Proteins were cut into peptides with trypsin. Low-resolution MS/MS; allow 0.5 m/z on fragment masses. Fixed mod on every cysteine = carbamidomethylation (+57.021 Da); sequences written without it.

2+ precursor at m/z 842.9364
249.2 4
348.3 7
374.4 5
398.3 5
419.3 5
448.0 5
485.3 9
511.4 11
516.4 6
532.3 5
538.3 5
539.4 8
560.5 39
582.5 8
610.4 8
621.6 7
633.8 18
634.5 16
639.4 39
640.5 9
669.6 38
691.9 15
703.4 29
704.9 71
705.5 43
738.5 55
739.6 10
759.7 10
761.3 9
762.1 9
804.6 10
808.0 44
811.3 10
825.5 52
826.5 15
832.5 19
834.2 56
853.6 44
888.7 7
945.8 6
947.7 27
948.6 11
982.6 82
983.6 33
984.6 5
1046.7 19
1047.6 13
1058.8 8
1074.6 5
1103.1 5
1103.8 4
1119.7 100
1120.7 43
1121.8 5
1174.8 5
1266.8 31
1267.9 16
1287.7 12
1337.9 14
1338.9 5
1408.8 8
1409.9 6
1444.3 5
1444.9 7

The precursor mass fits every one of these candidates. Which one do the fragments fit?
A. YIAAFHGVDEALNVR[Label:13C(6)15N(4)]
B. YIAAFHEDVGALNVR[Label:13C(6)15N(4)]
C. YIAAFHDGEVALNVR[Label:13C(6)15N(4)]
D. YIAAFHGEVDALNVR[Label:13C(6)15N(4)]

Option: B; peptide: YIAAFHEDVGALNVR[Label:13C(6)15N(4)]. How many b and y ions match? 20 for A, 25 for B, 19 for C and 19 for D.

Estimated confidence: high, 99%
Annotated peaks: y10 (1119.7) | y9 (982.6) | y13²⁺ (704.9) | prec-H2O²⁺ (834.2) | y7 (738.5) | y8 (853.6) | y10+i (1120.7) | y10²⁺ (560.5) | y6 (639.4) | y12²⁺ (669.6) | y9+i (983.6) | y11 (1266.8) | b6 (703.4) | b9 (1046.7) | b7 (832.5) | y11²⁺ (633.8) | y11+i (1267.9) | y12 (1337.9) | b9+i (1047.6) | b12 (1287.7) | y4 (511.4) | y7+i (739.6) | a7 (804.6) | y6+i (640.5) | y13 (1408.8) | y5 (582.5) | b3 (348.3) | y6-H2O (621.6) | y13+i (1409.9) | y12+i (1338.9) | a5 (538.3) | b4 (419.3) | b11 (1174.8) | y3 (398.3) | a2 (249.2)